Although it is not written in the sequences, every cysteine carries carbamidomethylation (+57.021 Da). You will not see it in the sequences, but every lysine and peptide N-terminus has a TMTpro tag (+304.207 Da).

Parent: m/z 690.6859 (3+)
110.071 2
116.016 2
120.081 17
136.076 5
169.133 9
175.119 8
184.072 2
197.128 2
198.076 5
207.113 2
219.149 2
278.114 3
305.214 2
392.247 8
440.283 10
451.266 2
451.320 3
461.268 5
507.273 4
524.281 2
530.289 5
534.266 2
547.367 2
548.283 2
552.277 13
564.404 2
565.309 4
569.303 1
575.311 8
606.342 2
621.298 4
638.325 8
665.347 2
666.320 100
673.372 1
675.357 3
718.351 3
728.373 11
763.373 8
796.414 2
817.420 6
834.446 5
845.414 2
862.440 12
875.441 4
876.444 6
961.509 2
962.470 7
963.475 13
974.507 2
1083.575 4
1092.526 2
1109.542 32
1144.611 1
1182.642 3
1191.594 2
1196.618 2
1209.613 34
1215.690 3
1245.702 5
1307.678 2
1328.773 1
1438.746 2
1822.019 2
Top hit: SCNPVVFSFYNYLR
Estimated probability: 0.99
Molecular formula: C90[13C]7H141N21[15N]2O25S; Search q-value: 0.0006; From protein: Dmx-like 2 (Dmxl2, F1M3W5); Position in protein: 1833-1846; Protein's organism: Rattus norvegicus; Neutral mass: 2069.036 Da; Order not fixed by the main ion series: Y12-L13
Fragment ions:
110.071 2 none
116.016 2 none
120.081 17 immonium F
136.076 5 immonium Y
169.133 9 int PV-CO
175.119 8 y1
184.072 2 none
197.128 2 int PV
198.076 5 none
207.113 2 none
219.149 2 none
278.114 3 int YN
305.214 2 whole tag
392.247 8 b1
440.283 10 none
451.266 2 y3
451.320 3 none
461.268 5 none
507.273 4 none
524.281 2 a2
530.289 5 none
534.266 2 b2-H2O
547.367 2 none
548.283 2 y4-NH3
552.277 13 b2
564.404 2 none
565.309 4 y4
569.303 1 none
575.311 8 none
606.342 2 none
621.298 4 none
638.325 8 a3
665.347 2 none
666.320 100 b3
673.372 1 none
675.357 3 none
718.351 3 none
728.373 11 y5
763.373 8 b4
796.414 2 none
817.420 6 none
834.446 5 a5
845.414 2 b5-NH3
862.440 12 b5
875.441 4 y6
876.444 6 none
961.509 2 b6
962.470 7 y7
963.475 13 none
974.507 2 none
1083.575 4 none
1092.526 2 none
1109.542 32 y8
1144.611 1 none
1182.642 3 none
1191.594 2 none
1196.618 2 none
1209.613 34 none
1215.690 3 none
1245.702 5 none
1307.678 2 y10
1328.773 1 none
1438.746 2 none
1822.019 2 none

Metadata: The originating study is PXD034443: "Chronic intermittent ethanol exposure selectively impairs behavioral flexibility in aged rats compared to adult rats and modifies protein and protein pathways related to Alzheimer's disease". The origin of the sample is Rattus norvegicus. The sample: material: hippocampus; time: aged (70 weeks old at start); tmt mix: ethanol gavage and water gavage rats; fraction: 19. Digest: trypsin. Run on Q Exactive HF.